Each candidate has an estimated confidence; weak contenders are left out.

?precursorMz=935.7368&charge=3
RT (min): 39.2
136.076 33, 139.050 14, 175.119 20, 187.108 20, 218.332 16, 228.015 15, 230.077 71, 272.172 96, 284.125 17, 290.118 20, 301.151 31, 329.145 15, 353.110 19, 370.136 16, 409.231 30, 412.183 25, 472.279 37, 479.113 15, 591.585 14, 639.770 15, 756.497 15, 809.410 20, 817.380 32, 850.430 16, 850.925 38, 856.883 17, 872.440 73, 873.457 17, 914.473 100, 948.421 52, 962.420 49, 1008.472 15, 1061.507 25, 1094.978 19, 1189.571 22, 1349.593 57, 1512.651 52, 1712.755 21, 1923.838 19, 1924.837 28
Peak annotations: y1 +R 175.12 | y2 +P 272.17 | y3 +H 409.23 | y6 +C[Carbamidomethyl]TF 817.38 | y7 +M 948.42 | y8 +L 1061.51 | y9 +Q 1189.57 | y10 +C[Carbamidomethyl] 1349.59 | y11 +Y 1512.65 | y15 1923.84 | y15++ 962.42 | b3 +GGD 230.08 | b4 +V 329.15 | a4 301.15 | int VS 187.11 | int PDA 284.13 | int SAM 290.12 | int PDAQ 412.18 | immonium Y 136.08 | y15 iso1 1924.84
Top candidate: GGDVSAMYTPDAQYC[Carbamidomethyl]QLMC[Carbamidomethyl]TFHPR [0.99]
Mods: carbamidomethylation on C15 and carbamidomethylation on C19
Neutral mass: 2804.189 Da
Stretches of unproven order: G1-D3, S5-T9, P10-Q13, C19-F21

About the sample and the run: Proteins were proteolysed with trypsin. Acquisition instrument: Q Exactive.